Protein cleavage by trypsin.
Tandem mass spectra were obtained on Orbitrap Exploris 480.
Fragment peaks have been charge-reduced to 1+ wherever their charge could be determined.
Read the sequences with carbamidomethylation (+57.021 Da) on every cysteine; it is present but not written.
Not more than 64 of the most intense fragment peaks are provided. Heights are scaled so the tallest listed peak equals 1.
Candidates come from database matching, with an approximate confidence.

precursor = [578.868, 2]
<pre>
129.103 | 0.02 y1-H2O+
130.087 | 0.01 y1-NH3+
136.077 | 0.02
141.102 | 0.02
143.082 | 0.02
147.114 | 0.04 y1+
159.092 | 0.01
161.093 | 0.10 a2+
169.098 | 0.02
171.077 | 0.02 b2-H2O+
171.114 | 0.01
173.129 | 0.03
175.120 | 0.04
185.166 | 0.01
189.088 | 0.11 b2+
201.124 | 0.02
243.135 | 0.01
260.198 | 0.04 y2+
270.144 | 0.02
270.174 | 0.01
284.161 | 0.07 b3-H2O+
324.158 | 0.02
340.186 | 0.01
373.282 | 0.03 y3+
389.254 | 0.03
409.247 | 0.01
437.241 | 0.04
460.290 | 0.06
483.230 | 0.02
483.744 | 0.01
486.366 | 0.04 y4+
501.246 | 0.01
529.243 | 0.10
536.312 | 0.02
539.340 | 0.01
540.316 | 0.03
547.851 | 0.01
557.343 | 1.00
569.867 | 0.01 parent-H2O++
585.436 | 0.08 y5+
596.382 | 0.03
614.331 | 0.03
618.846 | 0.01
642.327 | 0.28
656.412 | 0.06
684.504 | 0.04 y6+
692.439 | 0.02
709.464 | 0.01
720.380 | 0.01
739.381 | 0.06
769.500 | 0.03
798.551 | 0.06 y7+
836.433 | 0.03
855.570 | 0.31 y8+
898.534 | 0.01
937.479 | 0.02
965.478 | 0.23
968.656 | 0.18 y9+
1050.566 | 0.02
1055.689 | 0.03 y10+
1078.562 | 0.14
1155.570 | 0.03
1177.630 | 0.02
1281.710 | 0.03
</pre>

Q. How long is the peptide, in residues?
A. It has 11 residues.

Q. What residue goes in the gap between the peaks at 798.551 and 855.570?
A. Gap: 57.019 | Match: glycine (G) | Residue mass: 57.021

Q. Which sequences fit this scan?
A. TSLGNVVLLLK
Estimated probability: 0.99
Other contenders: none close

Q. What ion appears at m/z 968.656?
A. At m/z 968.656 the ion is y9+, which denotes the last 9 residues (LGNVVLLLK), charge 1+.